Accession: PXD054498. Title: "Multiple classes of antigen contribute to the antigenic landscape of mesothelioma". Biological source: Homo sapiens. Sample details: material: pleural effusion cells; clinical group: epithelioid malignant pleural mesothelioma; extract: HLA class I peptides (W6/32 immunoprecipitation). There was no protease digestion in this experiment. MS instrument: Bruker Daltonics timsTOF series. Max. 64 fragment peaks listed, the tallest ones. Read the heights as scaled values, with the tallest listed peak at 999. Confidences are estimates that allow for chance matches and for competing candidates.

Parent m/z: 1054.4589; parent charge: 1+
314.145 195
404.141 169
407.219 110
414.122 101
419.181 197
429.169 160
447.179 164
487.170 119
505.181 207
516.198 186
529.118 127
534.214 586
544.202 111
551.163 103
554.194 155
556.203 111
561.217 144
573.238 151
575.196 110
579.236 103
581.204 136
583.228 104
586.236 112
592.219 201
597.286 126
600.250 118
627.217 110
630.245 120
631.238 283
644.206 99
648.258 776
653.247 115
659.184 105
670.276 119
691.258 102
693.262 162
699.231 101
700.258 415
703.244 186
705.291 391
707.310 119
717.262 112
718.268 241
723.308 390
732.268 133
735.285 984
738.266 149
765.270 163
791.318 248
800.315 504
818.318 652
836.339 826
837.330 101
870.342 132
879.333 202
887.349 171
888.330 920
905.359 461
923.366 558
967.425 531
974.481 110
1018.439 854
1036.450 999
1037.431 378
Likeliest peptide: SPFSDNSTSL
Match confidence: high
Modifications: none; Error: -9.3 ppm; Matched intensity: 53%; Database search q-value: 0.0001; Taxon: Homo sapiens; Measured neutral mass: 1053.452 Da; Residues whose order the peaks leave open: P2-F3
Marked peaks:
314.145 195 unassigned
404.141 169 int(SDNS)
407.219 110 unassigned
414.122 101 unassigned
419.181 197 b4
429.169 160 unassigned
447.179 164 int(PFSD)
487.170 119 unassigned
505.181 207 unassigned
516.198 186 b5-H2O
529.118 127 unassigned
534.214 586 b5
544.202 111 unassigned
551.163 103 unassigned
554.194 155 unassigned
556.203 111 unassigned
561.217 144 int(PFSDN)
573.238 151 unassigned
575.196 110 unassigned
579.236 103 unassigned
581.204 136 unassigned
583.228 104 unassigned
586.236 112 unassigned
592.219 201 unassigned
597.286 126 unassigned
600.250 118 unassigned
627.217 110 unassigned
630.245 120 b6-H2O
631.238 283 b6-NH3
644.206 99 unassigned
648.258 776 b6
653.247 115 unassigned
659.184 105 unassigned
670.276 119 unassigned
691.258 102 unassigned
693.262 162 unassigned
699.231 101 unassigned
700.258 415 unassigned
703.244 186 unassigned
705.291 391 y7-H2O
707.310 119 unassigned
717.262 112 unassigned
718.268 241 b7-NH3
723.308 390 y7
732.268 133 unassigned
735.285 984 b7
738.266 149 unassigned
765.270 163 unassigned
791.318 248 unassigned
800.315 504 unassigned
818.318 652 b8-H2O
836.339 826 b8
837.330 101 b8 isotope
870.342 132 unassigned
879.333 202 unassigned
887.349 171 unassigned
888.330 920 unassigned
905.359 461 b9-H2O
923.366 558 b9
967.425 531 y9
974.481 110 unassigned
1018.439 854 unassigned
1036.450 999 precursor-H2O
1037.431 378 precursor-NH3